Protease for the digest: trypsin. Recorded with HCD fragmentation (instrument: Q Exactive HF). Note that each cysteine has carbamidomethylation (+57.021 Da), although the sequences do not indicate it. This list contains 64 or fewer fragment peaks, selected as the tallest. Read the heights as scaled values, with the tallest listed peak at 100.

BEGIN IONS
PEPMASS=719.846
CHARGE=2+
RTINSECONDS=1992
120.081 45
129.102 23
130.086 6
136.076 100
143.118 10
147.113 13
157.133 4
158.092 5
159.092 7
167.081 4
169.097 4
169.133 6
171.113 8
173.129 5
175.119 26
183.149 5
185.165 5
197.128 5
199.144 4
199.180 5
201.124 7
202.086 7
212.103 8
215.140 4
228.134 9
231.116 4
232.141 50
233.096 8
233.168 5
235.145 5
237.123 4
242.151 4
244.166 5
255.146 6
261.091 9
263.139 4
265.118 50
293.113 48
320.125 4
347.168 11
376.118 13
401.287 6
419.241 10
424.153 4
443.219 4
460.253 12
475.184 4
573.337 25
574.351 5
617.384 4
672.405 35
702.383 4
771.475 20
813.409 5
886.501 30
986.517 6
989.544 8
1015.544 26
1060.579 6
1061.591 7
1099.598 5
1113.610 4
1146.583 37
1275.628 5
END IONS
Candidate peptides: {"YEMEDIVIVDGR": "90%"}
PTMs: none; Chemical formula: C62H99N15O22S; Monoisotopic mass: 1437.6810 Da; Explained intensity: 53%; Cleavages seen: 8 of 11
Peaks accounted for:
m/z 136.076: imm Y
m/z 265.118: a2
m/z 232.141: y2
m/z 293.113: b2
m/z 1146.583: y10
m/z 886.501: y8
m/z 1015.544: y9
m/z 175.119: y1
m/z 771.475: y7
m/z 376.118: int. MED
m/z 347.168: y3
m/z 261.091: int. EM
m/z 233.096: int. EM-CO
m/z 158.092: y1-NH3
m/z 1275.628: y11
m/z 424.153: b3